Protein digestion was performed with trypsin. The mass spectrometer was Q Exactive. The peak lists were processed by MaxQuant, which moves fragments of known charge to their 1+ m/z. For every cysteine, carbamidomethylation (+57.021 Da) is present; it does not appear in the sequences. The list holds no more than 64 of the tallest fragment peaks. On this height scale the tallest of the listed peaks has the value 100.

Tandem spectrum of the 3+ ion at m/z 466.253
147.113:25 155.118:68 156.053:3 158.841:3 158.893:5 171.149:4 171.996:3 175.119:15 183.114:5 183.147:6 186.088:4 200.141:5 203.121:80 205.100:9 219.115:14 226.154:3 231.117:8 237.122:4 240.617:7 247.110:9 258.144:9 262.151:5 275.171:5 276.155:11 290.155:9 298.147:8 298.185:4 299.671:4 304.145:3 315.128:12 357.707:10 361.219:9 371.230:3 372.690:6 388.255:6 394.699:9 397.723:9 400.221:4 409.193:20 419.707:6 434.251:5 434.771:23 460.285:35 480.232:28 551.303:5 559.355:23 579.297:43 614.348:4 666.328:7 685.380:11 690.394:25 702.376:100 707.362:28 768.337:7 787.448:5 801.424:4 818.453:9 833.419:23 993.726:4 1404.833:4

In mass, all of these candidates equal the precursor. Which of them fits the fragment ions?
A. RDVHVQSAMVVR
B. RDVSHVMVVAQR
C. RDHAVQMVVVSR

(C)
Matched b and y ion counts: 1 for A, 2 for B and 15 for C.

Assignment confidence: 99%
Annotation: 175.119 = y1+, 205.100 = b3++, 240.617 = b4++, 262.151 = y2+, 290.155 = b5++, 361.219 = y3+, 409.193 = b3+, 419.707 = b7++, 460.285 = y4+, 480.232 = b4+, 551.303 = a5+, 559.355 = y5+, 579.297 = b5+, 690.394 = y6+, 707.362 = b6+, 801.424 = y7-NH3+, 818.453 = y7+